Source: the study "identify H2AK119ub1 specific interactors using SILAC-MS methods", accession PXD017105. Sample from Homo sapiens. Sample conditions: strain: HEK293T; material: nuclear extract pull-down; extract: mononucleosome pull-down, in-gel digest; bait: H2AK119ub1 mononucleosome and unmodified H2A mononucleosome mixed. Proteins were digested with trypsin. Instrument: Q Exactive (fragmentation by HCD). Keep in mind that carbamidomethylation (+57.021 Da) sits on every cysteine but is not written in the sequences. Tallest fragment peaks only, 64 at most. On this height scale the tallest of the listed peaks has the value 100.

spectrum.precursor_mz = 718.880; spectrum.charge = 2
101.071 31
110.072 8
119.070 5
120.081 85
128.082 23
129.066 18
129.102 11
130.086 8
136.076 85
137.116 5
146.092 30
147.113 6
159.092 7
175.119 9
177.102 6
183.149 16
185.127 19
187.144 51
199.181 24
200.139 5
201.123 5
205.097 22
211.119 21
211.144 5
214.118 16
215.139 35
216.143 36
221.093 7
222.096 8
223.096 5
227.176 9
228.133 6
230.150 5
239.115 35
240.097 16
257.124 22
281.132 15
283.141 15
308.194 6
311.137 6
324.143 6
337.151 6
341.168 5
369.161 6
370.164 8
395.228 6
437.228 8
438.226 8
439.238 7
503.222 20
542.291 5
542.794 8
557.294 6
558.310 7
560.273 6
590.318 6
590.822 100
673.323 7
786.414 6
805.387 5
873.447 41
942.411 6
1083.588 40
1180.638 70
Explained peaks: 185.127 [y1+], 786.414 [y6+], 873.447 [y7+], 437.228 [y7++], 1083.588 [y9+], 542.291 [y9++], 1180.638 [y10+], 590.822 [y10++], 257.124 [b2+], 239.115 [b2-H2O+], 240.097 [b2-NH3+], 337.151 [b3-NH3+], 101.071 [a1+], 308.194 [PPI internal], 395.228 [PPIS internal]
First choice: QQPPISLICSQR(+10.01), probability 0.99
Modified residues: a heavy SILAC label on R12 | Calculated monoisotopic mass: 1435.7481 Da | Intensity explained: 36% | Bond coverage: 5 of 11 | Protein: BEN domain-containing protein 7 (BEND7, Q8N7W2) | Protein positions: 197-208 | Protein's organism: Homo sapiens | Stretches of unproven order: P4-I5, L7-Q11